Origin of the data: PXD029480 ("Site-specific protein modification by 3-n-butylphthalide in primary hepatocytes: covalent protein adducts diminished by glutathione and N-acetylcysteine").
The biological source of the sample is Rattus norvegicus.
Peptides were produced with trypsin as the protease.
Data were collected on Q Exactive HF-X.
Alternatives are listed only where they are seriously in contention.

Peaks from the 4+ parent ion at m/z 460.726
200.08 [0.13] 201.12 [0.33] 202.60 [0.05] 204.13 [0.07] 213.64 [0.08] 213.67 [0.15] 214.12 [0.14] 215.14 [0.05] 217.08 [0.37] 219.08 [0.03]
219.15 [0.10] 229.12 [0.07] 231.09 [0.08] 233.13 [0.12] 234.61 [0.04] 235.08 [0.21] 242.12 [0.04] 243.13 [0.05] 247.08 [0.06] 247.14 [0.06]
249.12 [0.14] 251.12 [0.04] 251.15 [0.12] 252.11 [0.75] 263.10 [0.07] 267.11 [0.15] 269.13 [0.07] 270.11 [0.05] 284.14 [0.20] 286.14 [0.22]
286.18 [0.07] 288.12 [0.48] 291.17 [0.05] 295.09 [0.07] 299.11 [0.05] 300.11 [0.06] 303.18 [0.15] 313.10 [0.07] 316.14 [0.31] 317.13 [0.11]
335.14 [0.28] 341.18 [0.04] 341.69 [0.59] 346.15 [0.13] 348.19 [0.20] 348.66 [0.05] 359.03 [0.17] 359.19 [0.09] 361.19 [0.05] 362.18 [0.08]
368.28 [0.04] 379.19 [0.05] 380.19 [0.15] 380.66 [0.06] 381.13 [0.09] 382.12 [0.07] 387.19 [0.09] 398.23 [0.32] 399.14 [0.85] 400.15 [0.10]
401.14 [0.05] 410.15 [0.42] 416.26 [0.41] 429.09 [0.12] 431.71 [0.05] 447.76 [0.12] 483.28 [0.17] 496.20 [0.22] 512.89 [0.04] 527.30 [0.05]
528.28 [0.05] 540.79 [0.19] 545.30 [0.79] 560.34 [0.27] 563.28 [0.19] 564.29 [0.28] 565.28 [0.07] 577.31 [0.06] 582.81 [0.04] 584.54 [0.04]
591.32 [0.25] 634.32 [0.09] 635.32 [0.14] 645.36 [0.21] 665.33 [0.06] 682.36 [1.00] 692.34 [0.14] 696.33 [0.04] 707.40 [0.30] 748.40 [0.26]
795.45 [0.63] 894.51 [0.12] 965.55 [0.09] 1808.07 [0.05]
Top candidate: NHM(ox)PYTDAVLHEIQR
Match probability: 0.99
Competing matches: none in contention
Modifications: oxidation on M3
Chemical formula: C79H122N24O25S
Theoretical neutral mass: 1838.8734 Da
Explained intensity: 57%
Bond coverage: 12 of 14
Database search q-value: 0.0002
Precursor neutral mass: 1838.875 Da
Stretches of unproven order: N1-H2, Q14-R15
Annotated peaks: 303.18: y2 +QR, 416.26: y3 +I, 545.30: y4 +E, 682.36: y5 +H, 341.69: y5++, 795.45: y6 +L, 398.23: y6++, 894.51: y7 +V, 447.76: y7++, 965.55: y8 +A, 483.28: y8++, 540.79: y9++ +D, 591.32: y10++ +T, 361.19: y12++++ +PY, 252.11: b2 +NH, 399.14: b3 +M(ox), 496.20: b4 +P, 380.66: b6++ +YT, 527.30: y4-H2O, 528.28: y4-NH3, 665.33: y5-NH3, 582.81: y10-NH3++, 235.08: b2-NH3, 381.13: b3-H2O, 382.12: b3-NH3, 217.08: TD internal, 251.15: LH internal, 267.11: HE internal, 270.11: TDA-H2O internal, 286.14: DAV internal, 288.12: TDA internal, 362.18: LHE-H2O internal, 380.19: LHE internal, 387.19: TDAV internal